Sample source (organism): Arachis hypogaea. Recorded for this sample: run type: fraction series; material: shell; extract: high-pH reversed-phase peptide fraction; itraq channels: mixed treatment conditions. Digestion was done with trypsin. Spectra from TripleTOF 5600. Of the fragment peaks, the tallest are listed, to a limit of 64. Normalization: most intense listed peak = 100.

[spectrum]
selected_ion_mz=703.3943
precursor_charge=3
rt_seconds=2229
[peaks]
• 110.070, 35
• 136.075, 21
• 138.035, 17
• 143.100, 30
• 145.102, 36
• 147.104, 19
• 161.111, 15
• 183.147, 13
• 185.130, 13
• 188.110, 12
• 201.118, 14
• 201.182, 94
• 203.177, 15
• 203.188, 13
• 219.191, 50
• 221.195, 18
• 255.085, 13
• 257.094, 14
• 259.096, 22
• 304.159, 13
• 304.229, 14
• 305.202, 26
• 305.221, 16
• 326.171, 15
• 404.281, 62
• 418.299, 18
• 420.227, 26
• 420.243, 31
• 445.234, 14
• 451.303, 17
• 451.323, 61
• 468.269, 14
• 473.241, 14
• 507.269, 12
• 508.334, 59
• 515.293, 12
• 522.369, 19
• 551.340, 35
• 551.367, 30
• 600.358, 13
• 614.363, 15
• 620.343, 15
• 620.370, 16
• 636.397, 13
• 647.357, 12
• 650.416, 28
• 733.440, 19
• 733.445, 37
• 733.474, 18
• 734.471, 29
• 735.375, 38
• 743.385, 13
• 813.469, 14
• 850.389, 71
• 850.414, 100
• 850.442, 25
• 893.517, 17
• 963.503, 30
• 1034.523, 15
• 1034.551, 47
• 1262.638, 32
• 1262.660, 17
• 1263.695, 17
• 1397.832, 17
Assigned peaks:
m/z 451.323: y1 +K(+304.21)
m/z 636.397: y3 +NA
m/z 733.445: y4 +P
m/z 420.243: b1 +(+304.21)-D
m/z 507.269: b2 +S
m/z 735.375: b4 +LD
m/z 850.414: b5 +D
m/z 963.503: b6 +L
m/z 1034.523: b7 +A
m/z 1262.638: b9 +LD
m/z 326.171: internal DIP
Hits:
1. (+304.21)-DSLDDLALDIPNAK(+304.21) (confidence 99%)
PTMs: an iTRAQ 8-plex tag on the N-terminus and an iTRAQ 8-plex tag on K14; Elemental formula: C78[13C]14H154N22[15N]2O31; Explained intensity: 23%; Cleavages seen: 10 of 13; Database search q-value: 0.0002; Neutral mass: 2107.161 Da; Order taken from the database: L3-D4, L8-D9, N12-A13